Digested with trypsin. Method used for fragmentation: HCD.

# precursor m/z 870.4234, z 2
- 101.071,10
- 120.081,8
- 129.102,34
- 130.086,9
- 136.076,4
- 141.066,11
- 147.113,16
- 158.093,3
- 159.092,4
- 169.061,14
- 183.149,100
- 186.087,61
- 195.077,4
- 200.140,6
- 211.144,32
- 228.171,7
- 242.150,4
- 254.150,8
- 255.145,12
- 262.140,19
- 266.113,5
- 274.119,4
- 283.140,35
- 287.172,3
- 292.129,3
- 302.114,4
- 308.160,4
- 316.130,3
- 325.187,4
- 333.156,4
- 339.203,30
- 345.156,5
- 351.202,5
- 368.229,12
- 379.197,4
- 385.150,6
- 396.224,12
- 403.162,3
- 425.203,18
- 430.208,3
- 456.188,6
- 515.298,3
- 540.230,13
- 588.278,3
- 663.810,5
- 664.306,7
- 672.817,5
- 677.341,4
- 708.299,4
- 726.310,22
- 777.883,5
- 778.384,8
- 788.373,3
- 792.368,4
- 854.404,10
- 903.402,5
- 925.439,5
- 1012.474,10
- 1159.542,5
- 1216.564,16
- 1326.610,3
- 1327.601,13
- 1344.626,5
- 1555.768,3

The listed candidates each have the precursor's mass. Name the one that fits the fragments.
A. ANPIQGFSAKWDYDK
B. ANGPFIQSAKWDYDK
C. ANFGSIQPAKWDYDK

Which one? A, ANPIQGFSAKWDYDK.

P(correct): 99%
Annotated peaks:
y1 147.113
y2 262.140
y3 425.203
y4 540.230
y5 726.310
y6 854.404
y7 925.439
y8 1012.474
y9 1159.542
y10 1216.564
y11 1344.626
y11²⁺ 672.817
y13²⁺ 777.883
b2 186.087
b3 283.140
b4 396.224
y1-H2O 129.102
y1-NH3 130.086
y5-H2O 708.299
y11-H2O 1326.610
y11-NH3 1327.601
y11-H2O²⁺ 663.810
y11-NH3²⁺ 664.306
b2-NH3 169.061
b3-NH3 266.113
b4-NH3 379.197
b14-H2O²⁺ 788.373
a2 158.093
a3 255.145
a4 368.229
internal PI-CO 183.149
internal AK 200.140
internal PI 211.144
internal IQ 242.150
internal WD-CO 274.119
internal SAK 287.172
internal GFS 292.129
internal WD 302.114
internal NPI 325.187
internal QGF 333.156
internal PIQ 339.203
internal KWD 430.208
Q immonium 101.071
F immonium 120.081
Y immonium 136.076
W immonium 159.092
y13²⁺ iso1 778.384